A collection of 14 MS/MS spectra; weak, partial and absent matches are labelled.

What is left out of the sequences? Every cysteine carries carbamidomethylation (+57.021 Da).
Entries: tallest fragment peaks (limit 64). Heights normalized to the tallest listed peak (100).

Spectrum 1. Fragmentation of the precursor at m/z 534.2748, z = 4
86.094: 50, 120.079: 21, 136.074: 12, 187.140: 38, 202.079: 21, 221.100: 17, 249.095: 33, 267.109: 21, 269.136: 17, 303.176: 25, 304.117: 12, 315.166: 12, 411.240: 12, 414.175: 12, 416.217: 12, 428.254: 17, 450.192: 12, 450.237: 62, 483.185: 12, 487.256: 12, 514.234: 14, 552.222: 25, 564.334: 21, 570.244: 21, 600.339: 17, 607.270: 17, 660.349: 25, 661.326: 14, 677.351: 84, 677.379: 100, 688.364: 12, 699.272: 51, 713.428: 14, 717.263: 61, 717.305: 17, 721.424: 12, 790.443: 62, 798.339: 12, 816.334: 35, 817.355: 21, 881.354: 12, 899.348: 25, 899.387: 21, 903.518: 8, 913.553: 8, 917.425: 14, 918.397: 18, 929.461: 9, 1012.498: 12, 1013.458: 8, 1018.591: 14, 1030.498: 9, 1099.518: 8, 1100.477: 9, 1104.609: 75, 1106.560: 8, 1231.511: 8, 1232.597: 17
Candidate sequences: {"EHFSSEVTISNLLNLFQR": 0.90}
Ions assigned: 86.094 is immonium L/I; 120.079 is immonium F; 249.095 is b2-18; 267.109 is b2; 303.176 is y2; 315.166 is internal ISN; 414.175 is b3; 450.192 is b8-18(2+); 450.237 is y3; 600.339 is y10-18(2+); 607.270 is b11-18(2+); 660.349 is y5-17; 677.379 is y5; 699.272 is b6-18; 790.443 is y6; 798.339 is b7-18; 816.334 is b7; 899.387 is b8-18; 1030.498 is b9; 1099.518 is b10-18; 1104.609 is y9

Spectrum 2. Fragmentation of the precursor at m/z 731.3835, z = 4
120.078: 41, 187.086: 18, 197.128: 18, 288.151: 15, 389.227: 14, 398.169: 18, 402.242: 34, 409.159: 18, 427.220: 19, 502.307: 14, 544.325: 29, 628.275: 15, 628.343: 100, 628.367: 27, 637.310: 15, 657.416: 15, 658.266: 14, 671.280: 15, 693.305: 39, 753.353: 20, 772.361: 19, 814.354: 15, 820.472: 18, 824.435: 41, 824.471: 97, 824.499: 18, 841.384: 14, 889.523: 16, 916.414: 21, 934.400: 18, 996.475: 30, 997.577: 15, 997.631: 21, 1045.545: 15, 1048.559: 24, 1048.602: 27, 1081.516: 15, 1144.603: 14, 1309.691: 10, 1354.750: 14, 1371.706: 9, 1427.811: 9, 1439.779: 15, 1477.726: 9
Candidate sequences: {"SVTICDYLPPHLVIYIDVPVPEVQR": 0.90}
Ions assigned: 288.151 is b3; 402.242 is y3; 544.325 is internal PPHLV; 628.343 is y5; 820.472 is y14(2+); 824.471 is y7; 1309.691 is y22-17(2+); 1427.811 is y12; 1477.726 is b13-18

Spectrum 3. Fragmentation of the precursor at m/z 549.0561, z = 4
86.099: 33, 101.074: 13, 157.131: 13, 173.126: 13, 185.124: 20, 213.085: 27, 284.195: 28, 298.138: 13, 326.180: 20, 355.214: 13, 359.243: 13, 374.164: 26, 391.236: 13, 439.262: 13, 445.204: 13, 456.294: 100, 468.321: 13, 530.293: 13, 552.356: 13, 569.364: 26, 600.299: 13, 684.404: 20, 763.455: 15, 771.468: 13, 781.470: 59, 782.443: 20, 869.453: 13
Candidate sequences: {"ALVLAPEFLESLEPDLPALR": 0.90}
Ions assigned: 86.099 is immonium L/I; 157.131 is a2; 284.195 is b3; 359.243 is y3; 391.236 is y7(2+); 439.262 is y4-17; 456.294 is y4; 468.321 is b5; 552.356 is y5-17; 684.404 is y6; 763.455 is y7-18; 781.470 is y7

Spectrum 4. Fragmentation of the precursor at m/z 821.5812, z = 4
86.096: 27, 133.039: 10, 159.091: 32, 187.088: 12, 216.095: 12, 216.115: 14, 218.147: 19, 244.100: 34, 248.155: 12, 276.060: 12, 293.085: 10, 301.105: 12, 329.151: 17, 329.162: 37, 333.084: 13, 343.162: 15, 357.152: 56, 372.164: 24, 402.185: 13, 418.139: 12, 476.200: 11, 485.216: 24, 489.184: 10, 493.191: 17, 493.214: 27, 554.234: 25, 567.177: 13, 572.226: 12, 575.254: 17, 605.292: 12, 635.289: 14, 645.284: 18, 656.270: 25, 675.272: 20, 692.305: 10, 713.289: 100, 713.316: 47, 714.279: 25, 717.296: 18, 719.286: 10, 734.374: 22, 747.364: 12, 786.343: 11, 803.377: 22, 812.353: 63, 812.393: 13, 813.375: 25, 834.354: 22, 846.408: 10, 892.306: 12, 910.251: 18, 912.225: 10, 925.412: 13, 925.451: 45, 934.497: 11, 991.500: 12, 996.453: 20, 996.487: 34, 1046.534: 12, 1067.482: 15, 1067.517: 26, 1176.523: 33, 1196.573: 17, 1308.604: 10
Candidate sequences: {"[+42.0106]-AGWQSYVDNLMCDGCCQEAAIVGYCDAK": 0.90}
Ions assigned: 86.096 is immonium L/I; 159.091 is immonium W; 218.147 is y2; 329.162 is a3; 333.084 is internal CDG; 343.162 is internal DNL; 357.152 is b3; 372.164 is internal GWQ; 418.139 is internal CQE; 485.216 is b4; 493.214 is y4; 554.234 is b5-18; 656.270 is y5; 713.289 is y6; 717.296 is b6-18; 812.353 is y7; 925.451 is y8; 996.487 is y9; 1067.517 is y10; 1176.523 is b10; 1196.573 is y11

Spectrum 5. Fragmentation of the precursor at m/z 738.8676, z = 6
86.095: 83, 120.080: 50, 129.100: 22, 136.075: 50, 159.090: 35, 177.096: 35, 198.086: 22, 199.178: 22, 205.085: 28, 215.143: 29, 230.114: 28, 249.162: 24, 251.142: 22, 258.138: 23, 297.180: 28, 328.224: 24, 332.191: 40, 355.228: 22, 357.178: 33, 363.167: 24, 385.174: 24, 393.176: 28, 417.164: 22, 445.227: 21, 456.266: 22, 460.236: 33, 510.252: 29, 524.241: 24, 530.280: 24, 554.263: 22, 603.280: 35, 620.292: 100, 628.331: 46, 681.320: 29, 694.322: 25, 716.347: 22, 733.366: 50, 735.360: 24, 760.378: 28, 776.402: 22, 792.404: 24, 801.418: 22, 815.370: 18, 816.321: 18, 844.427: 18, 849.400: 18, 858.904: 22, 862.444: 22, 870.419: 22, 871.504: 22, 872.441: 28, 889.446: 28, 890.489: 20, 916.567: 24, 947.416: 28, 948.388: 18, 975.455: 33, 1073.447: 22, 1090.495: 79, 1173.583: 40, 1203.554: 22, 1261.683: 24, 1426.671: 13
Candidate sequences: {"GFTQLQTLILPQHVNCPGGINAWNTITSYIDNQICQGQK": 0.60}
Ions assigned: 86.095 is immonium L/I; 120.080 is immonium F; 136.075 is immonium Y; 159.090 is immonium W; 328.224 is internal TLI; 332.191 is y3; 620.292 is y5; 716.347 is y6-17; 733.366 is y6; 776.402 is b7; 872.441 is b8-17; 975.455 is y8; 1090.495 is y9; 1426.671 is y25(2+)

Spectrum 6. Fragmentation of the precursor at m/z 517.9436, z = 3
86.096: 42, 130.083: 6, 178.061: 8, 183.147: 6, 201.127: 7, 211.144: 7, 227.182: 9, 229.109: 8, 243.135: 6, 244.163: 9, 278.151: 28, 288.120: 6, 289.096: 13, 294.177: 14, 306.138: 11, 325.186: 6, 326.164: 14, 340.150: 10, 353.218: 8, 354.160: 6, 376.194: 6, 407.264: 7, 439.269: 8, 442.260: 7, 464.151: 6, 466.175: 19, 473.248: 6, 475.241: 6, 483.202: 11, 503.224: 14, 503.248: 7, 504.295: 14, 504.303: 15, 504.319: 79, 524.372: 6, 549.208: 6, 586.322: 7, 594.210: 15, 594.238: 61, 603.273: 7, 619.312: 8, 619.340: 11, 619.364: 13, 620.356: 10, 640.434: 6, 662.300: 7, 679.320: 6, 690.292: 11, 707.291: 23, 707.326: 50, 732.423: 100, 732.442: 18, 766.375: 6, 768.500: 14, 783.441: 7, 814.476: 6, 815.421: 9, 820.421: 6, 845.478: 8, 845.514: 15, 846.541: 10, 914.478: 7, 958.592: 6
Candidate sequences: {"ACM[+15.9949]SKITKELLNK": 0.65}
Ions assigned: 86.096 is immonium L/I; 244.163 is y4(2+); 354.160 is b6(2+); 594.238 is b5; 690.292 is b6-17; 707.326 is b6; 845.514 is y7; 958.592 is y8

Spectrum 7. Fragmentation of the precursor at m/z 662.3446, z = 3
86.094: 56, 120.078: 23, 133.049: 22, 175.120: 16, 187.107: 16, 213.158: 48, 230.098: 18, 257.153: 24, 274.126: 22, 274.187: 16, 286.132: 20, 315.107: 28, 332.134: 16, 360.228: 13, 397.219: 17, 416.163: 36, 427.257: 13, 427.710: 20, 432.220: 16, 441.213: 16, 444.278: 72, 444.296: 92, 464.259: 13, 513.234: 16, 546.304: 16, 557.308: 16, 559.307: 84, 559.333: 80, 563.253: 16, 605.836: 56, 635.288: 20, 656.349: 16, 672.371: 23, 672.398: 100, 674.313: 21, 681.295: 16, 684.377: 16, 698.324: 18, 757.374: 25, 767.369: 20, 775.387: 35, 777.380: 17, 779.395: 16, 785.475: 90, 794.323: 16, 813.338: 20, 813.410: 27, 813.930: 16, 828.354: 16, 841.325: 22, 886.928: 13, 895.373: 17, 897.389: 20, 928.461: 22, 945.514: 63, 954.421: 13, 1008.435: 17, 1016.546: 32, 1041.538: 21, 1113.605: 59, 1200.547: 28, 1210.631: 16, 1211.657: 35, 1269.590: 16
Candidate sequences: {"VLFPGCTPPACLLDGLVR": 0.99}
Ions assigned: 86.094 is immonium L/I; 175.120 is y1; 213.158 is b2; 274.187 is y2; 360.228 is b3; 444.296 is y4; 464.259 is y8-18(2+); 557.308 is y10(2+); 605.836 is y11(2+); 656.349 is y12(2+); 672.398 is y6; 757.374 is b7-18; 775.387 is b7; 785.475 is y7; 813.410 is y15(2+); 886.928 is y16(2+); 945.514 is y8; 1016.546 is y9; 1113.605 is y10; 1200.547 is b11

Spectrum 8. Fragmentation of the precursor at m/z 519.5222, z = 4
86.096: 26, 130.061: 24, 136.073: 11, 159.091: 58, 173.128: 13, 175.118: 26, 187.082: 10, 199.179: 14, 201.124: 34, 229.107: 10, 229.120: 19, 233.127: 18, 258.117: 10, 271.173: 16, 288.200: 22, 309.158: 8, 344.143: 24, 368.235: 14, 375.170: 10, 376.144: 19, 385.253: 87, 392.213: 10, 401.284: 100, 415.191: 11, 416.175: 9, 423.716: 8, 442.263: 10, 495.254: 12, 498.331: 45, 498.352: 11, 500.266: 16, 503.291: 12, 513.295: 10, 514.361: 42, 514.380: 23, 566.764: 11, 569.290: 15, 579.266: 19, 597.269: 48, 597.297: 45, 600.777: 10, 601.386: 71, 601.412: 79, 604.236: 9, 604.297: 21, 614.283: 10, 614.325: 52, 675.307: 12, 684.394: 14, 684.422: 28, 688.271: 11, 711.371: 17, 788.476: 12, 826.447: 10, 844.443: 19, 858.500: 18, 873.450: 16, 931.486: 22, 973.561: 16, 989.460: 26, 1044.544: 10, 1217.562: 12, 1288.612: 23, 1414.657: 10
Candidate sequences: {"KLEENPYDLDAWSILIR": 0.99}
Ions assigned: 86.096 is immonium L/I; 136.073 is immonium Y; 159.091 is immonium W; 175.118 is y1; 271.173 is y2-17; 288.200 is y2; 344.143 is internal DLD; 375.170 is internal NPY; 401.284 is y3; 500.266 is b4; 514.380 is y4; 597.297 is b5-17; 600.777 is b10-17(2+); 601.412 is y5; 614.325 is b5; 711.371 is b6; 973.561 is y8; 989.460 is b8; 1217.562 is b10; 1288.612 is b11

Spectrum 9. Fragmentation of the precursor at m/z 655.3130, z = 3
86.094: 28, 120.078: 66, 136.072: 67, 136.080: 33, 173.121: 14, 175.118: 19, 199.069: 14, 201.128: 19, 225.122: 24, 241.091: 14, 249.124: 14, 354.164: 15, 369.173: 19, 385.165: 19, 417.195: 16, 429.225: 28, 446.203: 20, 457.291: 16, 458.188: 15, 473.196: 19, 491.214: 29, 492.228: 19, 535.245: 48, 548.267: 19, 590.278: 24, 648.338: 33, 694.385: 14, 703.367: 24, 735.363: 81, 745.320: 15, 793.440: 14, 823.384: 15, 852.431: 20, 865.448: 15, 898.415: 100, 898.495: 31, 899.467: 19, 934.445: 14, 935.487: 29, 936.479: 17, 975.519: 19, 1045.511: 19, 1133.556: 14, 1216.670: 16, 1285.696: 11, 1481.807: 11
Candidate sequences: {"VFEDVLESFYSIDCIK": 0.90}
Ions assigned: 86.094 is immonium L/I; 473.196 is b4-18; 491.214 is b4; 535.245 is y4; 590.278 is b5; 648.338 is y5; 703.367 is b6; 735.363 is y6; 1045.511 is y8

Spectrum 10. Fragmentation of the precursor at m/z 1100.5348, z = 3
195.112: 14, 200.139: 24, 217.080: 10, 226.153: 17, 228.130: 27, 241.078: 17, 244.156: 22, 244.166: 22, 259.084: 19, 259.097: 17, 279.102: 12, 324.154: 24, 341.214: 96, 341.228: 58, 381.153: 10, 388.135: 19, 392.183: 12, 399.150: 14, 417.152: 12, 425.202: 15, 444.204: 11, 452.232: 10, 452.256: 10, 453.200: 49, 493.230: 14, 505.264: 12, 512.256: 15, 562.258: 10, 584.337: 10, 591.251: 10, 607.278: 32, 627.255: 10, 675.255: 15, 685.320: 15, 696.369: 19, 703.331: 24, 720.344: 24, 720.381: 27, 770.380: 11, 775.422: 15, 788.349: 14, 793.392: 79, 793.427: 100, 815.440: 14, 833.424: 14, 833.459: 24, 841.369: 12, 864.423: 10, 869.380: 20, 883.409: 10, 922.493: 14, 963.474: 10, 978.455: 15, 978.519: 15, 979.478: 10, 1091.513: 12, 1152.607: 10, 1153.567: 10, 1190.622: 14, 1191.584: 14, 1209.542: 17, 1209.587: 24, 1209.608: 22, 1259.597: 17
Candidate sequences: {"NITDYLIEEVSAEEEELLGSSGGAPPEEPPK": 0.90}
Ions assigned: 200.139 is a2; 226.153 is y2-18; 228.130 is b2; 244.166 is y2; 324.154 is internal PPE; 341.214 is y3; 444.204 is b4; 452.232 is y9-18(2+); 452.256 is y4-18; 505.264 is internal DYLI; 607.278 is b5; 696.369 is y6; 703.331 is b6-17; 720.344 is b6; 793.392 is y7; 815.440 is b7-18; 833.424 is b7; 864.423 is y8; 1091.513 is b9; 1191.584 is y13-18; 1209.587 is y13; 1259.597 is b11-18

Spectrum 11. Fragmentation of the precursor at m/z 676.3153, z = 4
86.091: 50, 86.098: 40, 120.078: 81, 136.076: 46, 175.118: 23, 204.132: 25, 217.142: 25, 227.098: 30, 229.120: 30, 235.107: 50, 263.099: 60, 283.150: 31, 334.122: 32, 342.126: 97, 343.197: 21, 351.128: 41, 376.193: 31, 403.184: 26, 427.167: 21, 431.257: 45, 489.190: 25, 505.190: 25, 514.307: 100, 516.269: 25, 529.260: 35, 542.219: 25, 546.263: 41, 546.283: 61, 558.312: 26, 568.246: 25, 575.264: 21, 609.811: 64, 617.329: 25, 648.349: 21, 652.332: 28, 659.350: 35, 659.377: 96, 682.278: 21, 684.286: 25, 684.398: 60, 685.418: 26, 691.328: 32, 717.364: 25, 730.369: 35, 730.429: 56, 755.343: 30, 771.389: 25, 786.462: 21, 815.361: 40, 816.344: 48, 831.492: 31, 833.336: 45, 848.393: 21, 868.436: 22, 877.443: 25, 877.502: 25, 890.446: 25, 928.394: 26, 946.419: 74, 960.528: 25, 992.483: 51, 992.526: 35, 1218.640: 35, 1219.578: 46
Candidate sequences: {"LMSDPDSSIIDFYPEDFAIDLNGK": 0.90}
Ions assigned: 86.098 is immonium L/I; 120.078 is immonium F; 136.076 is immonium Y; 204.132 is y2; 342.126 is internal PED; 431.257 is y4; 505.190 is internal YPED; 529.260 is y5-17; 546.283 is y5; 609.811 is y11(2+); 659.377 is y6; 691.328 is y12(2+); 833.336 is b8; 928.394 is b9-18; 946.419 is b9

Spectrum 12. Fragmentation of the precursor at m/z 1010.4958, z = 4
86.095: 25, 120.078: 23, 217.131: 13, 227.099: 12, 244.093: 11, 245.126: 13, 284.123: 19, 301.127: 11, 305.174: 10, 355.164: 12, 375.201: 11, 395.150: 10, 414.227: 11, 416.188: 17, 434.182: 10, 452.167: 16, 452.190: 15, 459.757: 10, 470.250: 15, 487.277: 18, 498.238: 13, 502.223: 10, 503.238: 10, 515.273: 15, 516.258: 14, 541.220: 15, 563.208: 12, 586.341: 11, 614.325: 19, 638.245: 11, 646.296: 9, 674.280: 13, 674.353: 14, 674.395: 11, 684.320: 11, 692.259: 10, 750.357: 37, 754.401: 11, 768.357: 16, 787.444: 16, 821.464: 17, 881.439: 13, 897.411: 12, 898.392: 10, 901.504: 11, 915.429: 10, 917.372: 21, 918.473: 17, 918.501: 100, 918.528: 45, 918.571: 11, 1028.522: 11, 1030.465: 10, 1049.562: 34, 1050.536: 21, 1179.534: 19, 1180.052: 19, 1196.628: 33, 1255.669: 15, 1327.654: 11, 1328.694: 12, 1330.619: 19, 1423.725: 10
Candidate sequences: {"EGPEGANLFIYHLPQEFGDQDLLQMFMPFGNVVSAK": 0.90}
Ions assigned: 86.095 is immonium L/I; 120.078 is immonium F; 284.123 is b3; 355.164 is internal PQE; 395.150 is b4-18; 459.757 is y9(2+); 541.220 is b6; 638.245 is b7-17; 674.280 is internal PQEFGD; 674.395 is y7; 750.357 is b8-18; 768.357 is b8; 821.464 is y8; 897.411 is b9-18; 898.392 is b9-17; 915.429 is b9; 918.501 is y9; 1028.522 is b10; 1049.562 is y10; 1179.534 is b21(2+); 1196.628 is y11; 1327.654 is y12; 1423.725 is b13-18

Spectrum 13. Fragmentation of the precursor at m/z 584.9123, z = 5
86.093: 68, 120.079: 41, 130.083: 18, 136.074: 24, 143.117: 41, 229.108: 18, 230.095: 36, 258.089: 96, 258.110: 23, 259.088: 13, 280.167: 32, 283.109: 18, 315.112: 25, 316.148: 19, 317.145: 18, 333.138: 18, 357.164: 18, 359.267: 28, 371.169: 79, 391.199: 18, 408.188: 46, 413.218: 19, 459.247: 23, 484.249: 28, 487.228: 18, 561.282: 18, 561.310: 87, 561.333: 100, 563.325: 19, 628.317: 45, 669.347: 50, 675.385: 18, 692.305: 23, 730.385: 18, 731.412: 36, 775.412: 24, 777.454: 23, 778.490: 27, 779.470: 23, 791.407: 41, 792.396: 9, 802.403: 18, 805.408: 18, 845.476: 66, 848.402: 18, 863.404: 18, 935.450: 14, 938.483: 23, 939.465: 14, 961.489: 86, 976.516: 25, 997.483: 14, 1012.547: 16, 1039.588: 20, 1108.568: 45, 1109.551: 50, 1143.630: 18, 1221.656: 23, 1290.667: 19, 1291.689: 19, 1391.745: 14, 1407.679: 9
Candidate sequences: {"GLYGIKDDVFLSVPCILGQNGISDLVK": 0.90}
Ions assigned: 120.079 is immonium F; 136.074 is immonium Y; 143.117 is a2; 357.164 is internal VPC; 359.267 is y3; 391.199 is b4; 413.218 is internal LGQN; 561.333 is y5; 563.325 is y11-18(2+); 730.385 is b7-17; 845.476 is y8; 961.489 is b9; 1012.547 is y10-18; 1108.568 is b10; 1143.630 is y11; 1221.656 is b11; 1290.667 is b12-18

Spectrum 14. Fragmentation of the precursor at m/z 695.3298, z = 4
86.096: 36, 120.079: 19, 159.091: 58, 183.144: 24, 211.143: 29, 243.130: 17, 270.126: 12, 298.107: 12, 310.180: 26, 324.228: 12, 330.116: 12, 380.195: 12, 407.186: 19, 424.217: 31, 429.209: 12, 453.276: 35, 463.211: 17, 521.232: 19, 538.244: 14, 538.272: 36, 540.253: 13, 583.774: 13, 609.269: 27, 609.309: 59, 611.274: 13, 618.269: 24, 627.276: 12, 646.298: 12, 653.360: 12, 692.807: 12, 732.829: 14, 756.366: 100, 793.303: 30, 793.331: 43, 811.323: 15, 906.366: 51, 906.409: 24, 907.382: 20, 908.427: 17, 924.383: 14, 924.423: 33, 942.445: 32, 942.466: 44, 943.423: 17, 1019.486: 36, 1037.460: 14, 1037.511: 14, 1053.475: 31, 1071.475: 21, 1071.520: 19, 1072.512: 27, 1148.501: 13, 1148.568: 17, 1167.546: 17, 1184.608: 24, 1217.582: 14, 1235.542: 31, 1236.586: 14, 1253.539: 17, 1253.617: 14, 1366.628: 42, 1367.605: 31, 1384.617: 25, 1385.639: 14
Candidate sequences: {"ETGQEHELIESMPLLEWFANNYK": 0.99}
Ions assigned: 86.096 is immonium L/I; 120.079 is immonium F; 159.091 is immonium W; 211.143 is internal PL; 310.180 is y2; 324.228 is internal PLL; 380.195 is internal HEL; 407.186 is y3-17; 424.217 is y3; 463.211 is y7-17(2+); 521.232 is y4-17; 538.272 is y4; 583.774 is b10(2+); 609.309 is y5; 618.269 is b11-18(2+); 627.276 is b11(2+); 692.807 is b12(2+); 732.829 is b13-17(2+); 756.366 is y6; 793.303 is b7-18; 811.323 is b7; 906.409 is b8-18; 907.382 is b8-17; 924.423 is b8; 942.445 is y7; 1019.486 is b9-18; 1053.475 is y8-18; 1071.475 is y8; 1148.501 is b10-18; 1167.546 is y9-17; 1235.542 is b11-18; 1367.605 is b12-17; 1384.617 is b12

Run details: The sample analysed here came from Homo sapiens. Tryptic peptides from 4 µg cell lysate, injected onto 2 m monolithic silica C18 capillary column (100 µm i.d.), 8 h gradient at 500 nL/min, TripleTOF 5600. Digest: trypsin. Instrument of acquisition: TripleTOF 5600.